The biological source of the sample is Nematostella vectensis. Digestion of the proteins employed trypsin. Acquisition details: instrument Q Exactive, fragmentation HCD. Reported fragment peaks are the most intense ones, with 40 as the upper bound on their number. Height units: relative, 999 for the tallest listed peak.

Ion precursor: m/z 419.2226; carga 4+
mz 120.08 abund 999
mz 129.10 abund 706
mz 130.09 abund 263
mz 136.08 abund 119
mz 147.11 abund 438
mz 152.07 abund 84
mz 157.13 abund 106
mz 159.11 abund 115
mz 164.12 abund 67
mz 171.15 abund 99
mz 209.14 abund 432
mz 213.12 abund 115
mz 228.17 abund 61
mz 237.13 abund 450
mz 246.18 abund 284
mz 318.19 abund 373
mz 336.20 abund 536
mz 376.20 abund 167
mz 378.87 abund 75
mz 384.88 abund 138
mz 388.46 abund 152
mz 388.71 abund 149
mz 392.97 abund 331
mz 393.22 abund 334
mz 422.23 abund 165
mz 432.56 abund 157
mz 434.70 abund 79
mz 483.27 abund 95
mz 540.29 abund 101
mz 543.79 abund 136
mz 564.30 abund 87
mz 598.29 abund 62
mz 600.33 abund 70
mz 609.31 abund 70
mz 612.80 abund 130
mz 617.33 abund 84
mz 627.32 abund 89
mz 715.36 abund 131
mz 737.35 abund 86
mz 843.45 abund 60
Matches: unknown